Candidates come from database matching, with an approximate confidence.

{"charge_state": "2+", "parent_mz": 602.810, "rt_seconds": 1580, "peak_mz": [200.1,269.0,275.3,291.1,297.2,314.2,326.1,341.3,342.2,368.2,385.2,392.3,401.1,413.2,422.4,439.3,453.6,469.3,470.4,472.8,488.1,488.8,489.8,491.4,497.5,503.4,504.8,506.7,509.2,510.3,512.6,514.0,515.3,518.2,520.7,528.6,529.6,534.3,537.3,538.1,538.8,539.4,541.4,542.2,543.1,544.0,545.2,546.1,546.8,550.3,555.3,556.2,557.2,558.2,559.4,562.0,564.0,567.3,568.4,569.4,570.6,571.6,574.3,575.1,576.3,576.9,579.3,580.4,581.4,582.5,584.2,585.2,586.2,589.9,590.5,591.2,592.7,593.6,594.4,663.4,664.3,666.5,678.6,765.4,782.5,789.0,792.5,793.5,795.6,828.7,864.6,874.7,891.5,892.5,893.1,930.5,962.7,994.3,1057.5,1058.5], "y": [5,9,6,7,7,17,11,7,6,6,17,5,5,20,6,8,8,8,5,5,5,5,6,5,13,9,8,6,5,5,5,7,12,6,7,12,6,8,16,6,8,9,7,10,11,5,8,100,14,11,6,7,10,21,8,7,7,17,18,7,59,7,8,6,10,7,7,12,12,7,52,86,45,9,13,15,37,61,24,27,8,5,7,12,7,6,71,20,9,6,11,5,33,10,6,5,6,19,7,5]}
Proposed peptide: AGGGAVEATVTGSK
Estimated confidence: almost certain, 99%
PTMs: none
Molecular formula: C49H85N15O20
Intensity explained: 24%
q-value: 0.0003
Source protein: Nucleoid-associated protein SAMN02745229_02096 (SAMN02745229_02096, A0A1M5Z9F3)
Protein's organism: Butyrivibrio fibrisolvens
Observed mass: 1203.605 Da
Residues the ladder does not order: G3-A5, A8-T9, G12-K14
What each peak is:
291.1 → y3
392.3 → y4
491.4 → y5
663.4 → y7
792.5 → y8
891.5 → y9
538.8 → y12++
567.3 → y13++
314.2 → b5
413.2 → b6
542.2 → b7
574.3 → y6-H2O
593.6 → p-H2O++
664.3 → y7 M+1
793.5 → y8 M+1
892.5 → y9 M+1

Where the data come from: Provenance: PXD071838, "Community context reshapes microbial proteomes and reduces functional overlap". Peptides were generated by digestion with trypsin. Fragmentation: CID. MS2 resolution: low (0.5 m/z tolerance).